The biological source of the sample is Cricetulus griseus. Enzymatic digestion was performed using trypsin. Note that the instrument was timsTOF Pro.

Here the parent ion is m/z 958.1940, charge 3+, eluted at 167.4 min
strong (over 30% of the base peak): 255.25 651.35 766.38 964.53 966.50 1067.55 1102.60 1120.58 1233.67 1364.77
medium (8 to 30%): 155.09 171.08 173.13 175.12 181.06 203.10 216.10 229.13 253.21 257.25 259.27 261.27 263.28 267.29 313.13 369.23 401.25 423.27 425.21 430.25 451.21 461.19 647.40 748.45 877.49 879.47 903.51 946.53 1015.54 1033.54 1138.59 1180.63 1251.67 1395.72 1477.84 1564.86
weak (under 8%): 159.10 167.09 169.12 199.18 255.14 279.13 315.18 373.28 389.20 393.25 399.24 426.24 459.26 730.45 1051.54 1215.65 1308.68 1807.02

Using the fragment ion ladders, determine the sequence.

The neutral mass calculated from the precursor m/z 958.1940 and charge 3+ is 2871.560 Da.

y series from the C-terminal end, starting value H2O + H+ (19.018):
y1 175.12: +156.10 = R
y3 369.23: +194.11 = maybe P + P
y4 426.24: +57.01 = G
y6 651.35: +225.11 = a mass that would fit P + Q
y7 766.38: +115.03 = D
y8 879.47: +113.09 = L/I
y9 966.50: +87.03 = S
y10 1067.55: +101.05 = T
y11 1180.63: +113.08 = L/I
y12 1308.68: +128.05 = Q
y13 1395.72: +87.04 = S
Last y ion to MH+: 1476.85 = an unread stretch

b series, read from the N-terminus, beginning at a proton (1.007):
b 647.40: +646.39 = a mass that would fit R + W, after taking off the terminal +304.21
b 748.45: +101.05 = T
b 877.49: +129.04 = E
b 964.53: +87.04 = S
b 1051.54: +87.01 = S
b 1251.67: +200.13 = a mass that would fit L/I + S, or T + V
b 1364.77: +113.10 = L/I
b 1477.84: +113.07 = L/I
b 1564.86: +87.02 = S

The steps fix [646.39 Da]TESS[200.13 Da]LLSQLTSLD[225.11 Da]G[194.11 Da]R, where a mass stands for residues that they leave open. Each L may be isoleucine.

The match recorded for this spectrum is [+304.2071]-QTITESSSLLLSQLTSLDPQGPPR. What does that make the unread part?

646.39 = [+304.2071]-QTI (calculated 646.397)
200.13 = SL (calculated 200.116)
225.11 = PQ (calculated 225.111)
194.11 = PP (calculated 194.106)
Its calculated mass is 2871.551 Da, and the precursor gives 2871.560.

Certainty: 99%
Ions assigned: y_6 = 651.35, b_9-H2O = 1233.67, b_8-H2O = 1120.58, y_10 = 1067.55, b_10 = 1364.77, y_7 = 766.38, b_6 = 964.53, y_9 = 966.50, b_5 = 877.49, b_9 = 1251.67, b_3 = 647.40, b_7-H2O = 1033.54, y_11 = 1180.63, b_4 = 748.45, b_11 = 1477.84, b_8 = 1138.59, y_1 = 175.12, y_8 = 879.47, y_3 = 369.23, SQ internal = 216.10, b_12 = 1564.86, y_13 = 1395.72, y_2-NH3 = 255.14, b_4-H2O = 730.45, y_4 = 426.24, b_7 = 1051.54, y_12 = 1308.68